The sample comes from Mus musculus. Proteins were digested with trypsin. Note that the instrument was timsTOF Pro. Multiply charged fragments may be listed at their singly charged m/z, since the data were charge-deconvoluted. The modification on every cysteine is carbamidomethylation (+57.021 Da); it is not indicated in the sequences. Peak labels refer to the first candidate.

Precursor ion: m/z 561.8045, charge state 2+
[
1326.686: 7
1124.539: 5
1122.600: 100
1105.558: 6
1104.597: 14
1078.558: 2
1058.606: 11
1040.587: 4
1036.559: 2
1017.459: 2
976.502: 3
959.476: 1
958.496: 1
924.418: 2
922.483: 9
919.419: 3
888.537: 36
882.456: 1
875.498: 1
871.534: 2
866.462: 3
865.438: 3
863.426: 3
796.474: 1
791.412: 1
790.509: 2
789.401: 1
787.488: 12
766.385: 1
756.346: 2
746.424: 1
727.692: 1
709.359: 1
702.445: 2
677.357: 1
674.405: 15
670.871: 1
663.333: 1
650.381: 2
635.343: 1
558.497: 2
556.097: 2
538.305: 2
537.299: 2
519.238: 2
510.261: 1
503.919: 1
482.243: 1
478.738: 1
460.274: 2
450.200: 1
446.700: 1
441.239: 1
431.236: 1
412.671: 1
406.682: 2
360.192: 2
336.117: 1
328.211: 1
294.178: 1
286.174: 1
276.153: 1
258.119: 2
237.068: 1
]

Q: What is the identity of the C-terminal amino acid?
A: Lysine (K).

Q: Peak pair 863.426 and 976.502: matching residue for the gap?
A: The gap amounts to 113.076; the matching residue is leucine or isoleucine (L/I) at residue mass 113.084.

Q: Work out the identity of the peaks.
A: 336.117 [b3]; 460.274 [y4]; 635.343 [a5]; 663.333 [b5]; 674.405 [y5]; 787.488 [y6]; 863.426 [b7]; 888.537 [y7]; 958.496 [b8-H2O]; 959.476 [b8-NH3]; 976.502 [b8]; 1122.600 [p]

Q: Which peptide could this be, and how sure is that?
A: SM[+15.9949]TLK[+86.0368]EAIK, 90%

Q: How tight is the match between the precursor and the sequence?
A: The m/z should be 561.8074 in theory, so the error is -5.1 ppm.

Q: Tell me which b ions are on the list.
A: b3, b5, b7 and b8.